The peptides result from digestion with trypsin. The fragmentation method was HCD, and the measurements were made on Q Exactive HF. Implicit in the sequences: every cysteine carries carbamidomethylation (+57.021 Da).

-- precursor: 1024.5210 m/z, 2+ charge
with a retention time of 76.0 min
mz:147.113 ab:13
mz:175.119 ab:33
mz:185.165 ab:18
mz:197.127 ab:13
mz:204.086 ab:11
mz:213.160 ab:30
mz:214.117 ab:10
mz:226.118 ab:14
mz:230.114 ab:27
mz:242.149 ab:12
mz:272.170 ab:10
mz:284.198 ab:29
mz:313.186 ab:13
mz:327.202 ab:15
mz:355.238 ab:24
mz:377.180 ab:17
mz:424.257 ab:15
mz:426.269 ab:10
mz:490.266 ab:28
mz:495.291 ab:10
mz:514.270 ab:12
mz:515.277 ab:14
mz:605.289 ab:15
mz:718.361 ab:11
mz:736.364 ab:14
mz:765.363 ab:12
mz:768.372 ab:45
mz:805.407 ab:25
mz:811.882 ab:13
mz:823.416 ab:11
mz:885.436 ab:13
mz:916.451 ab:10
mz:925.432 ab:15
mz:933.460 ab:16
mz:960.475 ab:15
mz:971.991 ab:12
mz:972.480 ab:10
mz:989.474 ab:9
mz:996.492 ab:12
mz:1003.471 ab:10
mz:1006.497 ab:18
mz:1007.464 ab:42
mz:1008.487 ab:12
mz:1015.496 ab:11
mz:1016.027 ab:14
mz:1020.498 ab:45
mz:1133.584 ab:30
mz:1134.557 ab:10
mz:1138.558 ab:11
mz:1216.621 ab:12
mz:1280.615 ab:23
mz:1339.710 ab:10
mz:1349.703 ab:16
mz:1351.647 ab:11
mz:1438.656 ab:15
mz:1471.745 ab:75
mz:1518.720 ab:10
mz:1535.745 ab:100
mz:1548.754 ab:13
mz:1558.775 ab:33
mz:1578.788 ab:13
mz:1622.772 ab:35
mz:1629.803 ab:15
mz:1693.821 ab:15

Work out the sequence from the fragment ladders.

Precursor (2+) at m/z 1024.5210: neutral mass 2047.027 Da.

y series | from C-terminus | start H2O + H+ (19.018):
y1 175.119: +156.101 = R
y3 377.180: +202.061 = a mass that would fit A + M, or D + S
y4 490.266: +113.086 = L/I
y5 605.289: +115.023 = D
y6 718.361: +113.072 = L/I
y7 805.407: +87.046 = S
y8 933.460: +128.053 = Q
y9 1020.498: +87.038 = S
y10 1133.584: +113.086 = L/I
y11 1280.615: +147.031 = M(+15.99)
y12 1351.647: +71.032 = A
y14 1535.745: +184.098 = a mass that would fit P + S
y15 1622.772: +87.027 = S
y16 1693.821: +71.049 = A
Remaining mass between the last y ion and MH+: 354.21 = a stretch of undetermined residues

With a proton (1.007) as the starting point, the b ladder from the N-terminus reads:
b2 213.160: +212.153 = a mass that would fit L/I + V
b3 284.198: +71.038 = A
b4 355.238: +71.040 = A
b5 426.269: +71.031 = A
b? 1558.775: +1132.506 = a stretch of undetermined residues

These steps get as far as [gap 212.153]AAAS[gap 184.098]AM[Oxidation]LSQSLDL[gap 202.061]R, leaving the gaps open. Mass does not tell L from I, so L stands for either.

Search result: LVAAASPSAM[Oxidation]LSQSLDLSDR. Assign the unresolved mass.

LV accounts for the 212.153 gap (calc. 212.152).
PS accounts for the 184.098 gap (calc. 184.085).
SD accounts for the 202.061 gap (calc. 202.059).
The whole peptide comes to 2047.026 Da, against 2047.027 measured.

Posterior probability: 99%
Annotation: {"y1": 175.119, "a2": 185.165, "b2": 213.160, "int. AAA": 214.117, "int. AAS": 230.114, "int. VAA": 242.149, "b3": 284.198, "int. VAAA": 313.186, "b4": 355.238, "y3": 377.180, "b5": 426.269, "y4": 490.266, "b6-H2O": 495.291, "y5": 605.289, "y6": 718.361, "y14++": 768.372, "y7": 805.407, "y15++": 811.882, "y8-NH3": 916.451, "y8": 933.460, "y9-NH3": 1003.471, "parent-H2O++": 1015.496, "parent-NH3++": 1016.027, "y9": 1020.498, "y10": 1133.584, "y11-CH4SO": 1216.621, "y11": 1280.615, "y12": 1351.647, "y13": 1438.656, "y14-CH4SO": 1471.745, "y14-NH3": 1518.720, "y14": 1535.745, "b16": 1558.775, "y15": 1622.772, "y16-CH4SO": 1629.803, "y16": 1693.821}